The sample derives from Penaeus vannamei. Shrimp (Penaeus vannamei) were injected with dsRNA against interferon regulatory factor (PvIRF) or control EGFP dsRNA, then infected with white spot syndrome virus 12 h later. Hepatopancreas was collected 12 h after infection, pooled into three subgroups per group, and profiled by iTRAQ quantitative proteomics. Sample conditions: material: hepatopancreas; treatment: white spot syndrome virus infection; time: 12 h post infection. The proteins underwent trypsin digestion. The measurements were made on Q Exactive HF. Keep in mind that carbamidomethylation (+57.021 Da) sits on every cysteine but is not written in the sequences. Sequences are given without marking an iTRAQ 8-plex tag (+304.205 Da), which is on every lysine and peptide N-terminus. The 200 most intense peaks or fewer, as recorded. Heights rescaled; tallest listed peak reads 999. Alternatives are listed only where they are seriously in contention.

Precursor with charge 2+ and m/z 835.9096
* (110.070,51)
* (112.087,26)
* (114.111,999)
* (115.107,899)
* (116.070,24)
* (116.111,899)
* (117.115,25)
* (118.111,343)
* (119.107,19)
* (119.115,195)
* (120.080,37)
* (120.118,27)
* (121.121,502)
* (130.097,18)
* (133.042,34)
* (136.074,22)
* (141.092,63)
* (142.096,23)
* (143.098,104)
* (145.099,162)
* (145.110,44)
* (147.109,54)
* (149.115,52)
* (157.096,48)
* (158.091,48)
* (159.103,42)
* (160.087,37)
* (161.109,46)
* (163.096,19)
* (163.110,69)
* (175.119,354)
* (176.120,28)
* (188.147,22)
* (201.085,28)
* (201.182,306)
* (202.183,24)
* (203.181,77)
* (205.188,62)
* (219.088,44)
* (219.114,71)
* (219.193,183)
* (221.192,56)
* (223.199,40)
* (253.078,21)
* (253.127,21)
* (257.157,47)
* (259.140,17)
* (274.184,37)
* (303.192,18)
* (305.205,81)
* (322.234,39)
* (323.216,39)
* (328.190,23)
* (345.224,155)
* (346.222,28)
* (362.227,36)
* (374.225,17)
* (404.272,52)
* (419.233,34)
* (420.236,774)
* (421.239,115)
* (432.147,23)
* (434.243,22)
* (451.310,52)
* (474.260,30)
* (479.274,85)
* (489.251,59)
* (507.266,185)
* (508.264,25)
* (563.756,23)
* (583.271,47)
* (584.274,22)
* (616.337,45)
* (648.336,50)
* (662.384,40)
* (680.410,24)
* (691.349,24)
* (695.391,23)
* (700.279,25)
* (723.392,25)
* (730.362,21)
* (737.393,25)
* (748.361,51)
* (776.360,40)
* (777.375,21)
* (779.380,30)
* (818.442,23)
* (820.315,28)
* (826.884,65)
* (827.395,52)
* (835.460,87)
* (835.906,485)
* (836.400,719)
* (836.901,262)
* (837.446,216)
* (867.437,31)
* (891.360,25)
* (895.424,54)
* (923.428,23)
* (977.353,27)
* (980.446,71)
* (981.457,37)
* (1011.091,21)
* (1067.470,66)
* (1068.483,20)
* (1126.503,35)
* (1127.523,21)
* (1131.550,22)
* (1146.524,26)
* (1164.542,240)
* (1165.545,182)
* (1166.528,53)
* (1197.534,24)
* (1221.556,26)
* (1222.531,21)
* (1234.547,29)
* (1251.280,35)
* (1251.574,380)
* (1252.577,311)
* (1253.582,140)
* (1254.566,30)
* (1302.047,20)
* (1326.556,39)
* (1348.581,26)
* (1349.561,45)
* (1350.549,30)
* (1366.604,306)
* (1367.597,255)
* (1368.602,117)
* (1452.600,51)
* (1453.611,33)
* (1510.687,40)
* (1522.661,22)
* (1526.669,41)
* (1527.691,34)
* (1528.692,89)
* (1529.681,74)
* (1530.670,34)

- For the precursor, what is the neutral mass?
  1669.805 Da = 2 × (m/z − 1.00728).

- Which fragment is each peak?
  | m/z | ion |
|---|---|
| 175.119 | y1 +R |
| 274.184 | y2 +V |
| 345.224 | y3 +A |
| 474.260 | y4 +E |
| 616.337 | y6 +AA |
| 776.360 | y7 +C |
| 923.428 | y8 +F |
| 980.446 | y9 +G |
| 1067.470 | y10 +S |
| 1164.542 | y11 +P |
| 1251.574 | y12 +S |
| 420.236 | b1 +D |
| 507.266 | b2 +S |
| 691.349 | b4 +PS |
| 748.361 | b5 +G |
| 895.424 | b6 +F |
| 1126.503 | b8 +CA |
| 1197.534 | b9 +A |
| 1326.556 | b10 +E |
| 158.091 | y1-NH3 |
| 257.157 | y2-NH3 |
| 328.190 | y3-NH3 |
| 1146.524 | y11-H2O |
| 1234.547 | y12-NH3 |
| 489.251 | b2-H2O |
| 730.362 | b5-H2O |
| 479.274 | a2 |
| 867.437 | a6 |
| 826.884 | p-H2O++ |
| 835.906 | p++ |
| 201.085 | internal AE |
| 432.147 | internal CAAE |
| 112.087 | Imm-R-NH3 |
| 133.042 | Imm-C(cam) |
| 114.111 | reporter |
| 115.107 | reporter |
| 116.111 | reporter |
| 117.115 | reporter |
| 118.111 | reporter |
| 119.107 | reporter |
| 119.115 | reporter |
| 120.118 | reporter |
| 121.121 | reporter |
| 176.120 | y1 iso1 |
| 421.239 | b1 iso1 |
| 836.400 | p++ iso1 |
| 836.901 | p++ iso2 |
| 981.457 | y9 iso1 |
| 1068.483 | y10 iso1 |
| 1165.545 | y11 iso1 |
| 1252.577 | y12 iso1 |
| 1253.582 | y12 iso2 |

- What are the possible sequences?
  DSPSGFCAAEAVR
Confidence: 0.99
Runners-up: nothing close

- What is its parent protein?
  Uncharacterized protein (C7M84_024342, A0A3R7QXX3), residues 90 to 102.

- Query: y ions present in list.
  y1, y2, y3, y4, y6, y7, y8, y9, y10, y11 and y12.